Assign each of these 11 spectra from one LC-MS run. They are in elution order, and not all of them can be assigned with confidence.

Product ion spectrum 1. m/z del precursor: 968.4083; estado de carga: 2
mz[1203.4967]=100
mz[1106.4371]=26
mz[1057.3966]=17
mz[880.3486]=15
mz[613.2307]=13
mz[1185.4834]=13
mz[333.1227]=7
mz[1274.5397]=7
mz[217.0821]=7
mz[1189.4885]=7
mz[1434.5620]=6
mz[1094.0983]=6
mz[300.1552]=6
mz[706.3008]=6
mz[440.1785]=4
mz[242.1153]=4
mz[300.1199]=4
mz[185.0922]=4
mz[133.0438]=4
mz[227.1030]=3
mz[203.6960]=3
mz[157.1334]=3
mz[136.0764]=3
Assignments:
  133.0438 imm(C(cam))
  157.1334 a2
  217.0821 DT internal
  227.1030 PE internal
  300.1552 b3
  333.1227 TC(+57.02)A internal
  613.2307 PPEC(+71.04)D internal
  706.3008 y6
  880.3486 y7
  1106.4371 y9
  1185.4834 y10-H2O
  1203.4967 y10
  1274.5397 y11
  1434.5620 y12
Leading candidate: IADTTC(+57.02)APPEC(+71.04)DNTNDK
How sure: possible

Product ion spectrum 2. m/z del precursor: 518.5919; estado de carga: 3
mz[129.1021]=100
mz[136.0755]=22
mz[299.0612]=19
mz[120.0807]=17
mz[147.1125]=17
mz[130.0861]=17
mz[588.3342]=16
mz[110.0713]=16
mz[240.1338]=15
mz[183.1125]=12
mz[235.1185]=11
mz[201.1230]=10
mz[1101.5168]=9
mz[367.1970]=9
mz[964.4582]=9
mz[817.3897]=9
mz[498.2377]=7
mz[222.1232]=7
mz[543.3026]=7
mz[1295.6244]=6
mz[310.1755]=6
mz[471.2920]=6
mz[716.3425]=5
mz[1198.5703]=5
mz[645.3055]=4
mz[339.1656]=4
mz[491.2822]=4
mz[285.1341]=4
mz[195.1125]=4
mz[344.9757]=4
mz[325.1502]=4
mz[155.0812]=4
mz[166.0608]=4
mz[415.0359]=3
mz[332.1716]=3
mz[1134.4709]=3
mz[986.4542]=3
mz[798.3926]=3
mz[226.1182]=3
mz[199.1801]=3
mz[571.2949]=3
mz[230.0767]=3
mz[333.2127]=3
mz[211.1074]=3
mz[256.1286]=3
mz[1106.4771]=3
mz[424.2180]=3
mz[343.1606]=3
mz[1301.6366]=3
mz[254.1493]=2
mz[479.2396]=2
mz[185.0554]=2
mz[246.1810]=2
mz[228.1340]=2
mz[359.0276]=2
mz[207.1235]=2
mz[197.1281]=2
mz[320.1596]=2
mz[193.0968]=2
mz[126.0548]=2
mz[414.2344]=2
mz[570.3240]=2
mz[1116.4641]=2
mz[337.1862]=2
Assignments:
  110.0713 imm(H)
  120.0807 imm(F)
  129.1021 y1-H2O
  130.0861 y1-NH3
  136.0755 imm(Y)
  147.1125 y1
  240.1338 b2-H2O
  310.1755 y2
  320.1596 FTA internal
  332.1716 PPH internal
  337.1862 b3-H2O
  367.1970 y3
  479.2396 PPHF internal
  498.2377 y4
  571.2949 b5-H2O
  645.3055 y5
  716.3425 y6
  817.3897 y7
  964.4582 y8
  1101.5168 y9
  1198.5703 y10
  1295.6244 y11
Leading candidate: EKPPHFTAFMGYK as its M+1 isotope
How sure: confident

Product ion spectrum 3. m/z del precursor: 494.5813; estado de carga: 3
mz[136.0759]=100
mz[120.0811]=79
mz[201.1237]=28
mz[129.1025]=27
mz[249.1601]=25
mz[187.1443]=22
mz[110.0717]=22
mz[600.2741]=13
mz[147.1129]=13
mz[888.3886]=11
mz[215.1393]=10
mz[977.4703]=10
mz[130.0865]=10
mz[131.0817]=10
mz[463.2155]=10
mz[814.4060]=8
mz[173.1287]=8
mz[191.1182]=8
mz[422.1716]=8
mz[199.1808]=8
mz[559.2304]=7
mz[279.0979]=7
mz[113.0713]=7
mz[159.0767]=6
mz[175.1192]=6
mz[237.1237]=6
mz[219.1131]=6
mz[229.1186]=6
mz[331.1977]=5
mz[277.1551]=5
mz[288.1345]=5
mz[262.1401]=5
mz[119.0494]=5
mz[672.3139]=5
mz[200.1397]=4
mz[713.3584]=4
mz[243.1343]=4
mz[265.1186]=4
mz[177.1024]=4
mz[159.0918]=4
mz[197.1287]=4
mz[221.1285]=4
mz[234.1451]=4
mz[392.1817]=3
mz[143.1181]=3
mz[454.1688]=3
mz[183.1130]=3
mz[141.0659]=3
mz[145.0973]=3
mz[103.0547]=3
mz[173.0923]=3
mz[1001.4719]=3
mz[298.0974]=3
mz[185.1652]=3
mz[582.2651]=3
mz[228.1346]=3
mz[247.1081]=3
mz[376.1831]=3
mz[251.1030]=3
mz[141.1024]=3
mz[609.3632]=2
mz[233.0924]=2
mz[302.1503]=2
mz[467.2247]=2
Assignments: no ion series assigned
Leading candidate: unidentified

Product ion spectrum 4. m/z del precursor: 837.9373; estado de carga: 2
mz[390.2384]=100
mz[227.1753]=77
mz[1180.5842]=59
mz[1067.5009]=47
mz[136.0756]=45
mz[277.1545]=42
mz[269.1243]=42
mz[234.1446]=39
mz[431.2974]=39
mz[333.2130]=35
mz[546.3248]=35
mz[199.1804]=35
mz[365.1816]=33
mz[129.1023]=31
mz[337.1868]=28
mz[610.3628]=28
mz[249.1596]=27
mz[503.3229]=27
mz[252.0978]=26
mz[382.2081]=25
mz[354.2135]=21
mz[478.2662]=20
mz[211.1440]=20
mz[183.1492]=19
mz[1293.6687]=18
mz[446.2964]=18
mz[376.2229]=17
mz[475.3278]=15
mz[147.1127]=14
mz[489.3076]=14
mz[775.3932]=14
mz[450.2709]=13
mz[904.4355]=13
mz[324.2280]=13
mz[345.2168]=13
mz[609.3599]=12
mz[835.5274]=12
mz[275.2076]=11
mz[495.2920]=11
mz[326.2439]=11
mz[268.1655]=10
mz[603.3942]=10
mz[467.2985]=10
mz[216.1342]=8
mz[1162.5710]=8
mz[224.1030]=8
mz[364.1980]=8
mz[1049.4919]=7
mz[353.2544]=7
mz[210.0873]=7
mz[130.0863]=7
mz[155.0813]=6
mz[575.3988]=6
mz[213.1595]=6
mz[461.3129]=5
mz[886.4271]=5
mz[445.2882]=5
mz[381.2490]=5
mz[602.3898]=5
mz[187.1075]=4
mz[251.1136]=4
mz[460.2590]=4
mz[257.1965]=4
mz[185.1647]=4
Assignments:
  129.1023 y1-H2O
  130.0863 y1-NH3
  136.0756 imm(Y)
  147.1127 y1
  251.1136 b3-H2O
  252.0978 b3-NH3
  257.1965 y2-H2O
  268.1655 GPL internal
  269.1243 b3
  275.2076 y2
  324.2280 PLI internal
  354.2135 a4
  364.1980 b4-H2O
  365.1816 b4-NH3
  381.2490 GPLI internal
  382.2081 b4
  390.2384 IIY internal
  431.2974 y4
  467.2985 a5
  478.2662 b5-NH3
  495.2920 b5
  503.3229 LIIY internal
  546.3248 y5
  775.3932 y7
  886.4271 y8-H2O
  904.4355 y8
  1049.4919 y9-H2O
  1067.5009 y9
  1162.5710 y10-H2O
  1180.5842 y10
  1293.6687 y11
Leading candidate: NGPLIIYENDN(+0.98)GVKK
How sure: confident

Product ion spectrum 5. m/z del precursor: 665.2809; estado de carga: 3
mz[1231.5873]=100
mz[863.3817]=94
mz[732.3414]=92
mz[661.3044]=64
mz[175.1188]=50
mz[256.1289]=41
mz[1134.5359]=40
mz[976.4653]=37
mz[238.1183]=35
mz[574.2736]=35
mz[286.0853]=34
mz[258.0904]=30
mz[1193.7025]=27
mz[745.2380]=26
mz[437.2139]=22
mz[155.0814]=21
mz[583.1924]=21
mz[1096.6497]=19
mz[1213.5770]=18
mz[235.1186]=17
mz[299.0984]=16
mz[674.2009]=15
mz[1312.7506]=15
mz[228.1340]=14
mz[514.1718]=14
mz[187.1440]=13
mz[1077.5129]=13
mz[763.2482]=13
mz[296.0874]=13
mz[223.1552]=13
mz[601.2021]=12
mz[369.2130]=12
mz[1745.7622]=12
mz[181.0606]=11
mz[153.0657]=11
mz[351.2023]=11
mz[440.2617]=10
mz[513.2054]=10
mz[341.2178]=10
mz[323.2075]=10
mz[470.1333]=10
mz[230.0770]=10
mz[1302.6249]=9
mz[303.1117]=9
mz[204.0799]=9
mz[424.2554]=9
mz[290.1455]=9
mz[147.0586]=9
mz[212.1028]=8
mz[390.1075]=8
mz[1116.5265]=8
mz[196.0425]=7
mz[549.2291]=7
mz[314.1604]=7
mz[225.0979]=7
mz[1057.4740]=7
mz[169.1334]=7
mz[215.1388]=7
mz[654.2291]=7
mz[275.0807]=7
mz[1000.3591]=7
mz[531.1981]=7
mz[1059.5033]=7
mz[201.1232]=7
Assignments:
  155.0814 PG internal
  175.1188 y1
  187.1440 TL-CO internal
  215.1388 TL internal
  225.0979 SH internal
  230.0770 DN internal
  238.1183 PGT-H2O internal
  256.1289 PGT internal
  275.0807 NC(+57.02) internal
  286.0853 b2-NH3
  290.1455 y2
  303.1117 b2
  369.2130 PGTL internal
  390.1075 DNC(+57.02) internal
  437.2139 y3
  514.1718 b4-H2O
  574.2736 y4
  661.3044 y5
  674.2009 b5-H2O
  732.3414 y6
  745.2380 b6-H2O
  763.2482 b6
  863.3817 y7
  976.4653 y8
  1000.3591 b9-H2O
  1059.5033 y9-H2O
  1077.5129 y9
  1116.5265 y10-H2O
  1134.5359 y10
  1213.5770 y11-H2O
  1231.5873 y11
  1302.6249 y12
Leading candidate: QC(+71.04)DNC(+57.02)APGTLMASHFDR
How sure: likely

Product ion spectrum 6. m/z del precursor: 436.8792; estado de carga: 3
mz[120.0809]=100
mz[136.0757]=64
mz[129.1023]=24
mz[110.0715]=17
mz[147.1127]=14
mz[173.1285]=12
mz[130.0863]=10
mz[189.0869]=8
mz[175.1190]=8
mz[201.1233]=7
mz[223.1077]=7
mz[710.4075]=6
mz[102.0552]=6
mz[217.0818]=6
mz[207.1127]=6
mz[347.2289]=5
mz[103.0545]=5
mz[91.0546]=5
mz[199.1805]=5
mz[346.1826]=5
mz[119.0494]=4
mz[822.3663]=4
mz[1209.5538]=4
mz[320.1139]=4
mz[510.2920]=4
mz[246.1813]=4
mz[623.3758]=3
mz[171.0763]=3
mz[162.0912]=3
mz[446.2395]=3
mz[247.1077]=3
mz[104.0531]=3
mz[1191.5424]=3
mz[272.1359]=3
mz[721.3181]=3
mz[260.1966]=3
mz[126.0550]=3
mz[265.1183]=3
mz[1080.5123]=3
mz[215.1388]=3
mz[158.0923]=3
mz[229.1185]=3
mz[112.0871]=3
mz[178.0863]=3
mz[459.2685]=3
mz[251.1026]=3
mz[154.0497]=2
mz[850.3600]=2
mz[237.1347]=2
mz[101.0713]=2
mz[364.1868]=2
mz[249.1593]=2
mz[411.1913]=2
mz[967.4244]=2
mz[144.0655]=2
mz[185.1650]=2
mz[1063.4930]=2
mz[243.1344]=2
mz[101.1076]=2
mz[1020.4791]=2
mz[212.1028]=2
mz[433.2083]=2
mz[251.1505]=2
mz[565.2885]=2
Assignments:
  102.0552 imm(E)
  112.0871 imm(R-NH3)
  158.0923 y1-NH3
  175.1190 y1
  201.1233 a2
  229.1185 b2
  272.1359 y2-NH3
  346.1826 y3
  459.2685 y4
  822.3663 a7
  850.3600 b7
  967.4244 y8
  1020.4791 b9
  1063.4930 y9-NH3
  1080.5123 y9
  1191.5424 y10-H2O
  1209.5538 y10
Leading candidate: VEILNNELGNR + a calcium ion in place of two protons (+37.947 Da) (site open)
How sure: possible

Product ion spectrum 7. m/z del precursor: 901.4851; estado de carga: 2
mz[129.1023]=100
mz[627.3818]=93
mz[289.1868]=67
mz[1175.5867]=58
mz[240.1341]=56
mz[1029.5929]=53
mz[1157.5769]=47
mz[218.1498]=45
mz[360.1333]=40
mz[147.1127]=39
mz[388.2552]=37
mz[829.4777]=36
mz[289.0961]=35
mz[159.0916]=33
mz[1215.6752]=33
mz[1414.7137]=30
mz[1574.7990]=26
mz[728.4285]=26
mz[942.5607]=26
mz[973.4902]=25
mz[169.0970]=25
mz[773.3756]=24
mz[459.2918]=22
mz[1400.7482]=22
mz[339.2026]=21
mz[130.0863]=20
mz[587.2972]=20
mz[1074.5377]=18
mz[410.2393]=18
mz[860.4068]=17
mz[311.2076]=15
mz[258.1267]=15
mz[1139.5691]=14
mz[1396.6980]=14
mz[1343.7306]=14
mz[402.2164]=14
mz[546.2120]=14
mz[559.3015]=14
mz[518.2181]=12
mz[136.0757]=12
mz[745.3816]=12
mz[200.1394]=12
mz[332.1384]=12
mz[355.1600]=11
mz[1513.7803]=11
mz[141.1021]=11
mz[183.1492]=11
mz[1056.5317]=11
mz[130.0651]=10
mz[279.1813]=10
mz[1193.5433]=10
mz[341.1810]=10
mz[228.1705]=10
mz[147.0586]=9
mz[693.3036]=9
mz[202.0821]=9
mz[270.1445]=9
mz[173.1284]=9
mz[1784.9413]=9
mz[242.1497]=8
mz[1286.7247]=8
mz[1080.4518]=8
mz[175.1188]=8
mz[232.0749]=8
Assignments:
  129.1023 y1-H2O
  130.0863 y1-NH3
  141.1021 PA-CO internal
  147.1127 y1
  159.0916 imm(W)
  169.0970 PA internal
  200.1394 y2-H2O
  218.1498 y2
  228.1705 b2
  232.0749 C(+71.04)G internal
  240.1341 PAA internal
  242.1497 AAV internal
  270.1445 TPA internal
  289.0961 C(+71.04)GG internal
  289.1868 y3
  339.2026 PAAV internal
  341.1810 TPAA internal
  360.1333 C(+71.04)GGA internal
  388.2552 y4
  402.2164 b3
  410.2393 PAAVA internal
  459.2918 y5
  559.3015 a6
  587.2972 b6
  627.3818 y7
  728.4285 y8
  745.3816 a7
  773.3756 b7
  829.4777 y9
  860.4068 b8
  942.5607 y10
  973.4902 b9
  1029.5929 y11
  1056.5317 b10-H2O
  1074.5377 b10
  1157.5769 b11-H2O
  1175.5867 b11
  1215.6752 y12
  1343.7306 y14
  1396.6980 b14-H2O
  1400.7482 y15
  1414.7137 b14
  1513.7803 b15
  1574.7990 y16
Leading candidate: KVC(+71.04)GGAWSLTTPAAVAAK
How sure: probable

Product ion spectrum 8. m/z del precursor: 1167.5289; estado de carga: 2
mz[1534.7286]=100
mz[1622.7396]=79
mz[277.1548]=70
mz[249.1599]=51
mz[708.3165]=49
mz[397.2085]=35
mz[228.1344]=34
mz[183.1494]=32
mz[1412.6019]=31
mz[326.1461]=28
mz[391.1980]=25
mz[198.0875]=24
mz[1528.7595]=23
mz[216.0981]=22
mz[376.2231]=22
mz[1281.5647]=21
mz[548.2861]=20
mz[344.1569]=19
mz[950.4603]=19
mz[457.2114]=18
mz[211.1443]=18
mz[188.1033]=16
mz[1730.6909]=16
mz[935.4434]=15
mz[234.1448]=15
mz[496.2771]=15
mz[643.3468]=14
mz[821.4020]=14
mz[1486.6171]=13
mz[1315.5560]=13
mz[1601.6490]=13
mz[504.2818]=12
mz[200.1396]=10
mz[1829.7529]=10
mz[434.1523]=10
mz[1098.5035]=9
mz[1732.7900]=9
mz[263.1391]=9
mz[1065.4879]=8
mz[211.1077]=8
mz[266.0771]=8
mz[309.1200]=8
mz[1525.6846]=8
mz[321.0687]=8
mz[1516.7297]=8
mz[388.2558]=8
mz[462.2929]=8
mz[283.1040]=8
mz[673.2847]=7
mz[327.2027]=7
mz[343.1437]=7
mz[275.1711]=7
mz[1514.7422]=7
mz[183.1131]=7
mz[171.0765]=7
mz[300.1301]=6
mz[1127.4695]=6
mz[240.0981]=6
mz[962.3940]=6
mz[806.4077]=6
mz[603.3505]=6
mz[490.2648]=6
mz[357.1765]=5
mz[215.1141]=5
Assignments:
  249.1599 a2
  275.1711 y2
  277.1548 b2
  327.2027 VQV internal
  357.1765 QVE internal
  376.2231 b3
  388.2558 y3
  391.1980 YVQ internal
  434.1523 IC(+57.02)C(+57.02) internal
  490.2648 YVQV internal
  504.2818 b4
  548.2861 y4
  603.3505 b5
  708.3165 y5
  821.4020 y6
  935.4434 y7
  1098.5035 y8
  1315.5560 y10
  1486.6171 y12
  1601.6490 y13
  1730.6909 y14
  1829.7529 y15
Leading candidate: IYVQVEDGNGC(+57.02)YNIC(+57.02)C(+57.02)LQK as its M+1 isotope
How sure: confident

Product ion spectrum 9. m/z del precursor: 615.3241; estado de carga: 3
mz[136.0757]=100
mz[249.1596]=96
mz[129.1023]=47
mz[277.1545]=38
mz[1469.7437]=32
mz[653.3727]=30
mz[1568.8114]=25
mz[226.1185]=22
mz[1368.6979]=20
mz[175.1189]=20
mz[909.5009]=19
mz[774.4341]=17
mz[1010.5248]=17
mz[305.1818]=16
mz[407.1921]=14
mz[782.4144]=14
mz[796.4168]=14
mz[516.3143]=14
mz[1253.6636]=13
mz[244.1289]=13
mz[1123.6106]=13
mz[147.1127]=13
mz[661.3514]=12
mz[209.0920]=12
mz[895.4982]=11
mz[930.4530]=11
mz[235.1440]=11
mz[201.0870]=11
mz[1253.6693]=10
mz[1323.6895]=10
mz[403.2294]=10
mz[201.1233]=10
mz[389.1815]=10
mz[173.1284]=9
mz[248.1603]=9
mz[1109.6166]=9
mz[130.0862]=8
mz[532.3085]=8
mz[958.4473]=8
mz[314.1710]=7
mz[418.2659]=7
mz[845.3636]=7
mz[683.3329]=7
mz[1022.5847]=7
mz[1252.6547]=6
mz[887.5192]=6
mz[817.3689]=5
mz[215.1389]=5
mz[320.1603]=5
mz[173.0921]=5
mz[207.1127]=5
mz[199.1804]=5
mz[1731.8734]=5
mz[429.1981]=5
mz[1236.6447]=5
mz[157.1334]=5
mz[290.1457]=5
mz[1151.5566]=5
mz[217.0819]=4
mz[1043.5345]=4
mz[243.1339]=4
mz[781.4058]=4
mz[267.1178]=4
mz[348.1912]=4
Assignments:
  136.0757 imm(Y)
  175.1189 y1
  226.1185 b2-H2O
  244.1289 b2
  290.1457 y2
  314.1710 IAE internal
  348.1912 YIA internal
  389.1815 b3-H2O
  403.2294 y3
  407.1921 b3
  429.1981 AELD internal
  516.3143 y4
  653.3727 y5
  782.4144 y6
  895.4982 y7
  930.4530 b8-H2O
  1010.5248 y8
  1043.5345 b9-H2O
  1123.6106 y9
  1252.6547 y10
  1253.6636 y10+i
  1323.6895 y11
Leading candidate: DKYIAELDLEHLLDR as its M+1 isotope
How sure: confident

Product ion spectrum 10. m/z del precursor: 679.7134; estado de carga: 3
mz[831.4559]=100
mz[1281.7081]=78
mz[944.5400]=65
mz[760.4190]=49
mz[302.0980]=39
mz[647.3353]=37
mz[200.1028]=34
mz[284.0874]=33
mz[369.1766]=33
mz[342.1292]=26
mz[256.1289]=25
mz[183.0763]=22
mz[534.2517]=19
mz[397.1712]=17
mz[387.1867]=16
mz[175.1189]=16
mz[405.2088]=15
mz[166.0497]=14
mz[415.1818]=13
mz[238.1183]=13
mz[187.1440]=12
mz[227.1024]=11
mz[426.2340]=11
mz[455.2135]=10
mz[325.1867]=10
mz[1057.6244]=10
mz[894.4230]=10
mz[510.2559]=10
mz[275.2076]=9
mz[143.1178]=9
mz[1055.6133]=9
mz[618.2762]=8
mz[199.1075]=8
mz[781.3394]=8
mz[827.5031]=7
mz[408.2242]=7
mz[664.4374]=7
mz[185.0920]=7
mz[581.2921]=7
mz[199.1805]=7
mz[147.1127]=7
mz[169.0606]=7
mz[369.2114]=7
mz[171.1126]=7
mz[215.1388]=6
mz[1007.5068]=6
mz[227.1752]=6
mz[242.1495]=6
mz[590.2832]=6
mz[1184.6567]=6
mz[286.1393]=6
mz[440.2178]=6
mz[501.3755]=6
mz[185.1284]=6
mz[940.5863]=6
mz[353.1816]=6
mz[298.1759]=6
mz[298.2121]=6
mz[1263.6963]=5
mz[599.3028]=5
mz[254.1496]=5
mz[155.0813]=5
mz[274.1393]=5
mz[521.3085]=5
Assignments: no ion series assigned
Leading candidate: none found

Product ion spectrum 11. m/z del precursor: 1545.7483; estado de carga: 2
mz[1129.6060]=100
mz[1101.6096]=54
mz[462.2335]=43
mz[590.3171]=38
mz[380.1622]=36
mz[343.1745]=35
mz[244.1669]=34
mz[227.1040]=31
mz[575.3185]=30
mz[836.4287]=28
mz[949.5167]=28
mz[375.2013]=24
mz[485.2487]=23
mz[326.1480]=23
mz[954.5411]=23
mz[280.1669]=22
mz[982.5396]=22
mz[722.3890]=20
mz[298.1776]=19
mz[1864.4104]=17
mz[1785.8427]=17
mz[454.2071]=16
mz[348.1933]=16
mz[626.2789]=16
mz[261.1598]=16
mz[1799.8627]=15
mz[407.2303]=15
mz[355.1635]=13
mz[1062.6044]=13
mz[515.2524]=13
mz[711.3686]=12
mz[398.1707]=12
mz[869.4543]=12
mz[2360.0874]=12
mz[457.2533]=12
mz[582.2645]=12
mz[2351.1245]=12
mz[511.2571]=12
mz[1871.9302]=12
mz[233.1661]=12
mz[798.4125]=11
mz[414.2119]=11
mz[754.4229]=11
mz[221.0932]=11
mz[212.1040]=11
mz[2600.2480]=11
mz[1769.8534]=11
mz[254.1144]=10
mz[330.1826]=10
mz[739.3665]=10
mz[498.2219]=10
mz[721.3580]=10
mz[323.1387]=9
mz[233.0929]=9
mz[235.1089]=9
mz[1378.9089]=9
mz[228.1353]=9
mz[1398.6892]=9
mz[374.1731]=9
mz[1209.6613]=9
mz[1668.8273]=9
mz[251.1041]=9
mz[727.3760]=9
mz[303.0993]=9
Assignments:
  233.0929 b2-H2O
  251.1041 b2
  261.1598 y2
  326.1480 PNN internal
  330.1826 SFL-H2O internal
  348.1933 SFL internal
  375.2013 y3
  380.1622 b3-H2O
  398.1707 b3
  454.2071 PNNQ internal
  462.2335 y4
  511.2571 b4
  575.3185 y5
  582.2645 PNNQQ internal
  721.3580 b6-H2O
  722.3890 y6
  739.3665 b6
  836.4287 b7
  949.5167 y8
  1062.6044 y9
  1209.6613 y10
  1668.8273 y14
  1769.8534 y15
  2351.1245 y20
Leading candidate: YSFLLN(+0.98)PNNQQTSENEFILNFLSNNK as its M+1 isotope
How sure: probable

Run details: Species: Plasmodium falciparum 3D7. Experimental condition: strain: 3D7; genotype: PfMed31 HA-tagged; treatment: bait: PfMed31-HA. For digestion, trypsin was used. Acquisition was done on Q Exactive.